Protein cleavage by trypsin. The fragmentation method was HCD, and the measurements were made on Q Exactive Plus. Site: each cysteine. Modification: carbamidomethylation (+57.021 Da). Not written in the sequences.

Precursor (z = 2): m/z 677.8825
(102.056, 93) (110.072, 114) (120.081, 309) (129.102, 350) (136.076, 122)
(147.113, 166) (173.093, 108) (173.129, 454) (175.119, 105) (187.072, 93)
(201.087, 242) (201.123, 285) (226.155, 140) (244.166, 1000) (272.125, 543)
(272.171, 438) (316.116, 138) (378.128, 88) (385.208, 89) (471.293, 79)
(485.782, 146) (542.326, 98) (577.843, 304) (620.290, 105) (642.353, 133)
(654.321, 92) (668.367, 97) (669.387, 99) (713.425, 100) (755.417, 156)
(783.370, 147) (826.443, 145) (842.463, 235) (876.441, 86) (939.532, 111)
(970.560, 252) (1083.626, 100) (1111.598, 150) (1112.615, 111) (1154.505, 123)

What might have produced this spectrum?
1. AEALKELENLPK - secure

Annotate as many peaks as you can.
102.056: imm E | 129.102: y1-H2O | 147.113: y1 | 173.093: a2 | 201.087: b2 | 226.155: y2-H2O | 244.166: y2 | 272.125: b3 | 385.208: b4 | 471.293: y4 | 485.782: y8++ | 542.326: y9++ | 577.843: y10++ | 642.353: b6 | 713.425: y6 | 842.463: y7 | 970.560: y8 | 1111.598: b10

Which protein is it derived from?
Lam-2 (WBGene00276112, A0A2A6CR85, Pristionchus pacificus), residues 1405 to 1416.